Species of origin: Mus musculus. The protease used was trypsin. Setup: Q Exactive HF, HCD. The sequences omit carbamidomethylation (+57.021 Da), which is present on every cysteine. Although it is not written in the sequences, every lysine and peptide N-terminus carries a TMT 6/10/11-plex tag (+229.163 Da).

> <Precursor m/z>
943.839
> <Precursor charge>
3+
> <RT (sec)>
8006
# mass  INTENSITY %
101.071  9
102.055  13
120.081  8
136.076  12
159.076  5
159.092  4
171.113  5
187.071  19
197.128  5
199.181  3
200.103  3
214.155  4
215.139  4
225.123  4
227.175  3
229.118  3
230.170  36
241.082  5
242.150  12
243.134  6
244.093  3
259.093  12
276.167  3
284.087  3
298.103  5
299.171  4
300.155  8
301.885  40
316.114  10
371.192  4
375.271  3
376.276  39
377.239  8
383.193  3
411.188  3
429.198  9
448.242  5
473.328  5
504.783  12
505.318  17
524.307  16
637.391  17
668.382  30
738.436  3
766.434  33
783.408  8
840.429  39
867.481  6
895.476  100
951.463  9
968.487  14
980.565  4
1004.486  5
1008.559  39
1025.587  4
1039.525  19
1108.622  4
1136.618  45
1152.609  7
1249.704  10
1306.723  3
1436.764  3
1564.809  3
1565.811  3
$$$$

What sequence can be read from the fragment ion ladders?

Precursor m/z = 943.839, charge = 3+, neutral mass = 2828.495 Da.

y fragments, read from the C-terminus, starting with one water and one proton (19.018):
y1 376.276: +357.258 = K(+229.16)
y2 505.318: +129.042 = E
y3 668.382: +163.064 = Y
y4 783.408: +115.026 = D
y5 840.429: +57.021 = G
y6 968.487: +128.058 = Q
y7 1039.525: +71.038 = A
y8 1152.609: +113.084 = L/I
Delta mass, final y ion to intact peptide (MH+): 1676.89 = a gap, left open

b series | from N-terminus | start H+ (1.007):
b1 377.239: +376.232 = F with the terminal +229.16
b2 524.307: +147.068 = F
b3 637.391: +113.084 = L/I
b4 766.434: +129.043 = E
b5 895.476: +129.042 = E
b6 1008.559: +113.083 = L/I
b7 1136.618: +128.059 = Q
b8 1249.704: +113.086 = L/I
b9 1306.723: +57.019 = G
b11 1564.809: +258.086 = perhaps E + E

Given the precursor mass, the b ion at 1564.809 and the y ion at 1152.609 break bonds that are 113.09 apart: L/I

That gives FFLEELQLG[258.086 Da]LLAQGDYEK; these steps do not settle the rest. Read L as L or I.

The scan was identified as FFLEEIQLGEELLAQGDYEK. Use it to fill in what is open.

EE accounts for the 258.086 gap (calc. 258.085).
Peptide mass: 2828.489 Da (calculated).

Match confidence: 99%
Marked peaks: y1 at 376.28, y2 at 505.32, y3 at 668.38, y4 at 783.41, y5 at 840.43, y6 at 968.49, y7 at 1039.53, y8 at 1152.61, b1 at 377.24, b2 at 524.31, b3 at 637.39, b4 at 766.43, b5 at 895.48, b6 at 1008.56, b7 at 1136.62, b8 at 1249.70, b9 at 1306.72, b11 at 1564.81, y6-NH3 at 951.46, a4 at 738.44, a5 at 867.48, a6 at 980.57, a7 at 1108.62, int(GE-CO) at 159.08, int(LG) at 171.11, int(GE) at 187.07, int(LL-CO) at 199.18, int(AQ) at 200.10, int(IQ-CO) at 214.16, int(LE-CO) at 215.14, int(LE-H2O) at 225.12, int(LL) at 227.18, int(EE-H2O) at 241.08, int(IQ) at 242.15, int(LE) at 243.13, int(EE) at 259.09, int(GEE-H2O) at 298.10, int(QLG) at 299.17, int(LGE) at 300.16, int(GEE) at 316.11, int(EIQ) at 371.19, int(LGEE) at 429.20, imm Q at 101.07, imm E at 102.06, imm F at 120.08, imm Y at 136.08, tag ion at 230.17, b11 iso1 at 1565.81